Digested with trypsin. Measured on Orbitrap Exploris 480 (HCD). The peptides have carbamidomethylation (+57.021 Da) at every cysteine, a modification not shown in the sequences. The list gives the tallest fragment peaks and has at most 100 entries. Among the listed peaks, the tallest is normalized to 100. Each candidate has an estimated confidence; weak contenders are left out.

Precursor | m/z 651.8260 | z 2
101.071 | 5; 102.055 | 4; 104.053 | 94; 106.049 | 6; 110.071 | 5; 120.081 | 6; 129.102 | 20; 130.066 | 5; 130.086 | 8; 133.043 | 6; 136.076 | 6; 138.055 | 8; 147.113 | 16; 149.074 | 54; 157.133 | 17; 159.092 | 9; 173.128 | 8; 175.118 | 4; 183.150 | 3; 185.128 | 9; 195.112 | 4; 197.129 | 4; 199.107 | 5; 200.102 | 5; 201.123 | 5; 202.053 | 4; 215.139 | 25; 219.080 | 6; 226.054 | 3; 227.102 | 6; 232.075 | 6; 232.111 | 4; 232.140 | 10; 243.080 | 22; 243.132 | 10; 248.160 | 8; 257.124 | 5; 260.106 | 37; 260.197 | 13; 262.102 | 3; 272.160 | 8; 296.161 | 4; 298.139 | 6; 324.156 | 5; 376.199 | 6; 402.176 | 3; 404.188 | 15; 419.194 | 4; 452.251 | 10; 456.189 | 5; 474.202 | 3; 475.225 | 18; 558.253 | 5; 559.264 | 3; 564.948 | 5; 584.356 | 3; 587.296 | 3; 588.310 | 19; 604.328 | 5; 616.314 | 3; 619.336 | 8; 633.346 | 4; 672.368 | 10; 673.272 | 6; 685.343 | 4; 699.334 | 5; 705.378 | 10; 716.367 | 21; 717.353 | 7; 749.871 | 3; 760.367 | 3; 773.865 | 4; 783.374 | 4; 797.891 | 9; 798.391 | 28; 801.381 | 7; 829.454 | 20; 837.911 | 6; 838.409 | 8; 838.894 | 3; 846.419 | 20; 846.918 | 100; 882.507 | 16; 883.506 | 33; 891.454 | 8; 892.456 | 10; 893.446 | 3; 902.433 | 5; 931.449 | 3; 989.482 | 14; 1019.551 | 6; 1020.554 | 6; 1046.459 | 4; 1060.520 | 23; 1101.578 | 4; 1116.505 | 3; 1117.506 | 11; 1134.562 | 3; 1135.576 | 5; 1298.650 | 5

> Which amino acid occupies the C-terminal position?
R (arginine).

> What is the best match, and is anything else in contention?
EIACLQLAGDGR
How sure: 0.99

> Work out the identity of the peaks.
y1 = 175.12, y2 = 232.14, y4 = 404.19, y5 = 475.23, y6 = 588.31, y7 = 716.37, y8 = 829.45, y9 = 989.48, y10 = 1060.52, b2 = 243.13, b4 = 474.20, y7-NH3 = 699.33, b3-H2O = 296.16, b4-H2O = 456.19, a1 = 102.06, a2 = 215.14, imm(Q) = 101.07, imm(C(cam)) = 133.04
Likely interfering peptide: MQPPEAYDKWTTNELK, 3+, precursor 650.98. Ions: y1 = 147.11, b2 = 260.11, y2 = 260.20, y5 = 604.33, y6 = 705.38, y7 = 891.45, y8 = 1019.55